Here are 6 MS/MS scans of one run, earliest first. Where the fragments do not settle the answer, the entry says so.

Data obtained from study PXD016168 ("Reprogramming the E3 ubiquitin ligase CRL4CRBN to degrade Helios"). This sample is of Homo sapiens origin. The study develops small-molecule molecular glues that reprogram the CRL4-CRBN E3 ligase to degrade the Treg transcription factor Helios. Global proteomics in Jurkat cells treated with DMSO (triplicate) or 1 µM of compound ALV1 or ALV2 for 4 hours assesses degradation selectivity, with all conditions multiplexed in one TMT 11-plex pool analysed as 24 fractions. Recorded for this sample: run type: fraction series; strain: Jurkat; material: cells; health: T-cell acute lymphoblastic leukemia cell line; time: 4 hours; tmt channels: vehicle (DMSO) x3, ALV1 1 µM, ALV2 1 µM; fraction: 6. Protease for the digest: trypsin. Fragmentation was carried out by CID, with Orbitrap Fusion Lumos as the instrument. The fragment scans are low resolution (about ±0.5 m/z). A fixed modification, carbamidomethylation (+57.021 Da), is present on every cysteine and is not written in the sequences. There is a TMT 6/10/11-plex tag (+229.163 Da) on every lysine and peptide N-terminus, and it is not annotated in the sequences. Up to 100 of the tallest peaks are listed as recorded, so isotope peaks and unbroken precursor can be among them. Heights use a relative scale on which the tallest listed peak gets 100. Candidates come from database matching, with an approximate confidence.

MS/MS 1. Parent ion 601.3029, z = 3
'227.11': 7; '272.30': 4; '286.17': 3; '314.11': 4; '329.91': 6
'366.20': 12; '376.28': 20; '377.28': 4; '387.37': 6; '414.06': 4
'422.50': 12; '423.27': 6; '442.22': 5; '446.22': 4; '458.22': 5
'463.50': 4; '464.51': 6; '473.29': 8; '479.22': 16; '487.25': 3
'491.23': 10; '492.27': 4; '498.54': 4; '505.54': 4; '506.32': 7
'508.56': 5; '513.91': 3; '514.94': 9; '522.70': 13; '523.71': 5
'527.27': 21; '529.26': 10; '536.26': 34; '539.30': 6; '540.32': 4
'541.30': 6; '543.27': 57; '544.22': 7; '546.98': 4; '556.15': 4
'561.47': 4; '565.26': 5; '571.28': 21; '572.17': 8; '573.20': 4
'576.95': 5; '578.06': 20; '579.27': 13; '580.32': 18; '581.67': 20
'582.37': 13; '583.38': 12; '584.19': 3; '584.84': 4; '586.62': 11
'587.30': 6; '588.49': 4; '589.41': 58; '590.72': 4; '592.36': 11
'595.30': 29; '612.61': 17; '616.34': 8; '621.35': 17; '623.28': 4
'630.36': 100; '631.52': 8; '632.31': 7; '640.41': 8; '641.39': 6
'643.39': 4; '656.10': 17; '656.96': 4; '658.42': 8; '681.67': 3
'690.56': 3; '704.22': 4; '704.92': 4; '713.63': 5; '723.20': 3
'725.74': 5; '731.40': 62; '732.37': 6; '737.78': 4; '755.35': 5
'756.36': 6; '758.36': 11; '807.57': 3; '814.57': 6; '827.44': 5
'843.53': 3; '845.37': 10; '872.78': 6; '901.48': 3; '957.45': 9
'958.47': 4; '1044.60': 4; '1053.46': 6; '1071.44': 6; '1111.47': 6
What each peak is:
446.22	y(4)
543.27	y(5)
758.36	y(7)
845.37	y(8)
1071.44	y(10)
536.26	y(10)^2+
616.34	y(11)^2+
458.22	b(2)
571.28	b(3)
731.40	b(4)
366.20	b(4)^2+
957.45	b(6)
1044.60	b(7)
522.70	b(7)^2+
527.27	y(10)-H2O^2+
578.06	b(8)-H2O^2+
621.35	b(9)-H2O^2+
630.36	y(6) or b(9)^2+
595.30	p-H2O^3+
544.22	y(5) 13C
572.17	b(3) 13C
732.37	b(4) 13C
958.47	b(6) 13C
Rank 1: EVLCPESQSPN(+0.98)GVR (prob. 95%)
Explained intensity: 46% | Cleavages seen: 7 of 13 | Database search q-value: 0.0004 | Order not fixed by the main ion series: E1-V2, P5-E6, Q8-S9, N11-R14

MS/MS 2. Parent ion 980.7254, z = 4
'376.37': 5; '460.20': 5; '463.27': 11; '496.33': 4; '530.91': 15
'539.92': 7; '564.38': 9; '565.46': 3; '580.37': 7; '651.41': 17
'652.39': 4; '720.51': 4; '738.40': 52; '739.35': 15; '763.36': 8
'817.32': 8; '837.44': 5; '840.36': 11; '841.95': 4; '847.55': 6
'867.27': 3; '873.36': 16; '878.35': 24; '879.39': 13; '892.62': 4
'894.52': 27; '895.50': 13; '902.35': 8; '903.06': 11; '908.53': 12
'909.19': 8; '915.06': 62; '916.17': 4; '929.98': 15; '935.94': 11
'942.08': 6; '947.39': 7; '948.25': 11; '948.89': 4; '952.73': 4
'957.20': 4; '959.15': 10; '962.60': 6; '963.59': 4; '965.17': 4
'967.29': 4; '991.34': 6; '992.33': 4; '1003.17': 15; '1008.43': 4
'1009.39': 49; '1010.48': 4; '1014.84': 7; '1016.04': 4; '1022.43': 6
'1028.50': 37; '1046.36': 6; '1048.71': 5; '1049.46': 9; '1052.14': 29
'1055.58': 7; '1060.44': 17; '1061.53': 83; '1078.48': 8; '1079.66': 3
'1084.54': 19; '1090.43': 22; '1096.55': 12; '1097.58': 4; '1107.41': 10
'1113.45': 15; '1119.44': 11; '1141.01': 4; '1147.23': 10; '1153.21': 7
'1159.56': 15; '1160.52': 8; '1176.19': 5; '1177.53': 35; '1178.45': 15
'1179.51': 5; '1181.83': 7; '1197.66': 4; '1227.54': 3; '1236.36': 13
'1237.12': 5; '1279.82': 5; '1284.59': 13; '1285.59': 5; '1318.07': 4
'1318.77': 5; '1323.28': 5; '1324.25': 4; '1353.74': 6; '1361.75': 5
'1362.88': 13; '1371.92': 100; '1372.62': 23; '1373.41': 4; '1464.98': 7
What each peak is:
376.37	y(1)
463.27	y(2)
564.38	y(3)
651.41	y(4)
738.40	y(5)
837.44	y(6)
894.52	y(7)
1096.55	y(9)
1197.66	y(10)
1284.59	y(11)
1236.36	y(22)^2+
1279.82	y(23)^2+
1323.28	y(24)^2+
1371.92	y(25)^2+
915.06	y(25)^3+
460.20	b(2)
763.36	b(5)
878.35	b(6)
991.34	b(7)
1078.48	b(8)
1177.53	b(9)
841.95	b(14)^2+
1049.46	b(18)^2+
817.32	b(21)^3+
1318.07	b(23)^2+
1028.50	b(28)^3+
1061.53	b(29)^3+
1362.88	y(25)-H2O^2+
1060.44	b(8)-H2O
1159.56	b(9)-H2O
1009.39	y(8) or b(27)^3+
565.46	y(3) 13C
652.39	y(4) 13C
739.35	y(5) 13C
879.39	b(6) 13C
895.50	y(7) 13C
992.33	b(7) 13C
1079.66	b(8) 13C
1097.58	y(9) 13C
1160.52	b(9)-H2O 13C
1178.45	b(9) 13C
1285.59	y(11) 13C
Rank 1: DDSSEDISVPSSPHTEAIQHSSVSTSN(+0.98)GVSSTSK isolated at M+1 (prob. 90%)
Explained intensity: 61% | Cleavages seen: 22 of 33 | Order not fixed by the main ion series: D1-D2, S3-E5, P13-H14, T15-I18, Q19-S21, S22-V23, S26-N27

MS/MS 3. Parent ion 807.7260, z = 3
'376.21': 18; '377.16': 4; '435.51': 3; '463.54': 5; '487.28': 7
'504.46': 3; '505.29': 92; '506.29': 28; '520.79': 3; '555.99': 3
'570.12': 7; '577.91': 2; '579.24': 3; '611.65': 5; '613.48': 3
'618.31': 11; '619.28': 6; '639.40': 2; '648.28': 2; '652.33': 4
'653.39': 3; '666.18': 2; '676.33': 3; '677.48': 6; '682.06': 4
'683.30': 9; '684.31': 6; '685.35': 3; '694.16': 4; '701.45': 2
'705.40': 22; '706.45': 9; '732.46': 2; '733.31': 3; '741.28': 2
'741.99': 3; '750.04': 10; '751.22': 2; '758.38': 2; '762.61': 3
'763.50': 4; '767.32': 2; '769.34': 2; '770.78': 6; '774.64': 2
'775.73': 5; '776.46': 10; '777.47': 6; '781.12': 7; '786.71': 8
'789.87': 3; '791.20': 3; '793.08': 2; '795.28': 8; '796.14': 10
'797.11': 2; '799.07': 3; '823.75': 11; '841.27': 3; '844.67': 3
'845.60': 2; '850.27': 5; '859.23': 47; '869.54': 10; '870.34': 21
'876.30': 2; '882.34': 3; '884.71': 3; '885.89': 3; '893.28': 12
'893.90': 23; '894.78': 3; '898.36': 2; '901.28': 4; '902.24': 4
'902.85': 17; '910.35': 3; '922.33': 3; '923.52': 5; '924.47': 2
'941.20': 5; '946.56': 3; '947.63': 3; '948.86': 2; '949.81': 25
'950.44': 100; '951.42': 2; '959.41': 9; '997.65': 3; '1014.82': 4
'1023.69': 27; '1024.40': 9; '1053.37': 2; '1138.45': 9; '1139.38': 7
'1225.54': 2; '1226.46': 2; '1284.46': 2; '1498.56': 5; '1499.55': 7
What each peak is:
376.21	y(1)
505.29	y(2)
618.31	y(3)
705.40	y(4)
776.46	y(5)
923.52	y(6)
795.28	b(6)
910.35	b(7)
1138.45	b(9)
1225.54	b(10)
1498.56	b(13)
750.04	b(13)^2+
823.75	b(14)^2+
859.23	b(15)^2+
902.85	b(16)^2+
959.41	b(17)^2+
1023.69	b(18)^2+
487.28	y(2)-H2O
758.38	y(5)-H2O
520.79	b(9)-H3PO4^2+
949.81	b(17)-H2O^2+
893.28	b(7)-NH3 or b(16)-H2O^2+
377.16	y(1) 13C
506.29	y(2) 13C
619.28	y(3) 13C
706.45	y(4) 13C
777.47	y(5) 13C
924.47	y(6) 13C
1139.38	b(9) 13C
Rank 1: ANS(+79.97)GGVDLDSSGEFASIEK (prob. 90%)
Explained intensity: 51% | Cleavages seen: 10 of 18 | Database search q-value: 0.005 | Order not fixed by the main ion series: A1-V6, L8-D9, S11-E13

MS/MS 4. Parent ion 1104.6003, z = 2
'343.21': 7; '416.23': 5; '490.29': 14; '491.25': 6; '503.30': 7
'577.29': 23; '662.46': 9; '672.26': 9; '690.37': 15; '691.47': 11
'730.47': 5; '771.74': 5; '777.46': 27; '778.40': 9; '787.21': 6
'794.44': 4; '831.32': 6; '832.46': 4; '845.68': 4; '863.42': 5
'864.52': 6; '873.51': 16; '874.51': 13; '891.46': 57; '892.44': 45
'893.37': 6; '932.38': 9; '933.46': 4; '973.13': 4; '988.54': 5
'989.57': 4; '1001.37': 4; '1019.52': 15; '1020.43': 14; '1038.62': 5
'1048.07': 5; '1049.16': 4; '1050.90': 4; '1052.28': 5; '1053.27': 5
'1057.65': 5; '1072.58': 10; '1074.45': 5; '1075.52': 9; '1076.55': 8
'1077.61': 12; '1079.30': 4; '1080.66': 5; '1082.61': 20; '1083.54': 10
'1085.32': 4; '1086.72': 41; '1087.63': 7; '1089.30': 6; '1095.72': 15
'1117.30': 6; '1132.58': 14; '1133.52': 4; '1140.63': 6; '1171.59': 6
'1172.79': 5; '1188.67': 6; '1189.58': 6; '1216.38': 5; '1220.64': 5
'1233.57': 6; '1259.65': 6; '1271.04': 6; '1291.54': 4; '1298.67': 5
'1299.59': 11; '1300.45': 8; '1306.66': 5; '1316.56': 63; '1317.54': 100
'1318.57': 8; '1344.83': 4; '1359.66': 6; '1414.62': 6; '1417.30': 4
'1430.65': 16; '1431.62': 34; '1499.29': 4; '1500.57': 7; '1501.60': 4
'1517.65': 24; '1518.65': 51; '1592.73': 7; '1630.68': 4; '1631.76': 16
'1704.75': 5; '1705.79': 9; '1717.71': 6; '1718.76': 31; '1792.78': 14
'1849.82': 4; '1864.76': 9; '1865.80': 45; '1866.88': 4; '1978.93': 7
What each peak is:
416.23	y(4)
503.30	y(5)
730.47	y(7)
831.32	y(8)
932.38	y(9)
1019.52	y(10)
1132.58	y(11)
1316.56	y(13)
1431.62	y(14)
1518.65	y(15)
1631.76	y(16)
1718.76	y(17)
1865.80	y(18)
343.21	b(1)
490.29	b(2)
577.29	b(3)
690.37	b(4)
777.46	b(5)
1076.55	b(8)
1189.58	b(9)
1592.73	b(13)
1705.79	b(14)
1792.78	b(15)
1849.82	b(16)
1001.37	y(10)-H2O
1298.67	y(13)-H2O
1299.59	y(13)-NH3
1414.62	y(14)-NH3
1500.57	y(15)-H2O
672.26	b(4)-H2O
1171.59	b(9)-H2O
1259.65	b(10)-NH3
1359.66	b(11)-H2O
662.46	a(4)
864.52	a(6)
1095.72	p-H2O^2+
491.25	b(2) 13C
778.40	b(5) 13C
832.46	y(8) 13C
1133.52	y(11) 13C
1300.45	y(13)-NH3 13C
1866.88	y(18) 13C
Rank 1: LFSLSN(+0.98)PSLSTTNLSGPSR (prob. 85%); alternatively something unlisted (prob. 15%)
Explained intensity: 48% | Cleavages seen: 15 of 18 | Order not fixed by the main ion series: P7-S8, P17-R19

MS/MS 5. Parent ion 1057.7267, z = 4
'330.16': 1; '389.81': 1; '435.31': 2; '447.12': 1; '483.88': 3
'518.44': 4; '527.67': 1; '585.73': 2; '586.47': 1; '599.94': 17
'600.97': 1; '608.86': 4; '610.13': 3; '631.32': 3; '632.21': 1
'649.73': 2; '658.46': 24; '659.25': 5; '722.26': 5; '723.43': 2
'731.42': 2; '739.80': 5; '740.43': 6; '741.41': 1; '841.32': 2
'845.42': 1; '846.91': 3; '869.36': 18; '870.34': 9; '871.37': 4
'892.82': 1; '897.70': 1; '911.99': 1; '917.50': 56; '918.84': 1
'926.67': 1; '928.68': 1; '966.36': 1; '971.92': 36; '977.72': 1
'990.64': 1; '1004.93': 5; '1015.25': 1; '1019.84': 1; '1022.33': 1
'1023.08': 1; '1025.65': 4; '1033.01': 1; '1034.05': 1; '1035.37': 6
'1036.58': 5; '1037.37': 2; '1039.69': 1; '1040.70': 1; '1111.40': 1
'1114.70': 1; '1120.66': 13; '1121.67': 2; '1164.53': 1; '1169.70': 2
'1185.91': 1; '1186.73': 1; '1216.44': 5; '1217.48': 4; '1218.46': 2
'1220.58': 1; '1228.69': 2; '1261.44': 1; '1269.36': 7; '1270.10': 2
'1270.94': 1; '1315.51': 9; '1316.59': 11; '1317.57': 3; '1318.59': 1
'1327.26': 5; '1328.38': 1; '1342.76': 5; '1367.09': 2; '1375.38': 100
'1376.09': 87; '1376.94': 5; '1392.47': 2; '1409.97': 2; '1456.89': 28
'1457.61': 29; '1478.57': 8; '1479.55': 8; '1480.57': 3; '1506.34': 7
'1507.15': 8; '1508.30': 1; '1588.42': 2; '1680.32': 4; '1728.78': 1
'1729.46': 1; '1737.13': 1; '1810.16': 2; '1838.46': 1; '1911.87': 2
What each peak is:
1269.36	y(21)^2+
1375.38	y(23)^2+
917.50	y(23)^3+
1456.89	y(24)^2+
971.92	y(24)^3+
1506.34	y(25)^2+
1120.66	y(28)^3+
722.26	b(4)
869.36	b(5)
1216.44	b(8)
608.86	b(8)^2+
1315.51	b(9)
658.46	b(9)^2+
1478.57	b(10)
739.80	b(10)^2+
1035.37	b(7)-H2O
599.94	b(8)-H2O^2+
723.43	b(4) 13C
870.34	b(5) 13C
1217.48	b(8) 13C
1479.55	b(10) 13C
Rank 1: ATCCFPSYVYPDPTQEETYPSNILSHEQSNFCR isolated at M+1 (prob. 75%); alternatively ATCCFPSYVYPDPTQEETYPSNILSHEQSN(+0.98)FCR (prob. 5%); alternatively something unlisted (prob. 20%)
The 1 Da shift has two readings: isotope or deamidation.

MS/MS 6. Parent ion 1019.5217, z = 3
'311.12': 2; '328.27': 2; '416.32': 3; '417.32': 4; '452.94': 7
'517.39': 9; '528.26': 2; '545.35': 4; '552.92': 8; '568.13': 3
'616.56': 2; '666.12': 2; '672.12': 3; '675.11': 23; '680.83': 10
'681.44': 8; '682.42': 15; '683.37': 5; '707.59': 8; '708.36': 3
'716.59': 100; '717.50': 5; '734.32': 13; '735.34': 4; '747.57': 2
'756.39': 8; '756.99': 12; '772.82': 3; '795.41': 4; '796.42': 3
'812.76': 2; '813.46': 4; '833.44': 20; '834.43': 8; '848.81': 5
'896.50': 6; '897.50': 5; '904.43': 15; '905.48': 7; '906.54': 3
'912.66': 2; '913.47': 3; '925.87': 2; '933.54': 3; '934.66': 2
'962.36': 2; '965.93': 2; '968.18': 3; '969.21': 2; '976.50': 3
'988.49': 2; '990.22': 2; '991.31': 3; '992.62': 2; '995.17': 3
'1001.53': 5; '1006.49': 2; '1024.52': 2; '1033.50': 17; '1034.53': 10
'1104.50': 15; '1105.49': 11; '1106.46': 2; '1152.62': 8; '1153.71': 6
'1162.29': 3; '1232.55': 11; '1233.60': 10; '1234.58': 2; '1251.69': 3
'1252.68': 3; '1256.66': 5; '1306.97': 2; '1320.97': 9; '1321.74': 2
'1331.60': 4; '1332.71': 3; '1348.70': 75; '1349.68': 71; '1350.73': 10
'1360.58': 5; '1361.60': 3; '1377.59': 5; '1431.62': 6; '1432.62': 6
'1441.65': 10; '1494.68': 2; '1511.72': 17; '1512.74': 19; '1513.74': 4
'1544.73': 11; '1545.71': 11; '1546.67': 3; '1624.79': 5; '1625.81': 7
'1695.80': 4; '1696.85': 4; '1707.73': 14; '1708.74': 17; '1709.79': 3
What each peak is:
416.32	y(3)
545.35	y(4)
682.42	y(5)
795.41	y(6)
896.50	y(7)
1024.52	y(8)
1152.62	y(9)
1251.69	y(10)
1348.70	y(11)
1511.72	y(12)
756.39	y(12)^2+
1624.79	y(13)
912.66	y(15)^2+
976.50	y(16)^2+
734.32	b(4)
833.44	b(5)
904.43	b(6)
1033.50	b(7)
517.39	b(7)^2+
1104.50	b(8)
1232.55	b(9)
1360.58	b(10)
680.83	b(10)^2+
1431.62	b(11)
716.59	b(11)^2+
1544.73	b(12)
772.82	b(12)^2+
1707.73	b(13)
1320.97	b(21)^2+
1441.65	b(23)^2+
528.26	y(4)-NH3
675.11	y(17)^3+ or y(11)^2+
683.37	y(5) 13C
735.34	b(4) 13C
834.43	b(5) 13C
905.48	b(6) 13C
1034.53	b(7) 13C
1105.49	b(8) 13C
1153.71	y(9) 13C
1233.60	b(9) 13C
1349.68	y(11) 13C
1361.60	b(10) 13C
1432.62	b(11) 13C
1512.74	y(12) 13C
1545.71	b(12) 13C
1708.74	b(13) 13C
Rank 1: CNTEVAEAQQALYPVQQTIHELQR isolated at M+1 (prob. 95%)
Explained intensity: 76% | Cleavages seen: 19 of 23 | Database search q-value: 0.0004 | Order not fixed by the main ion series: C1-E4, L22-Q23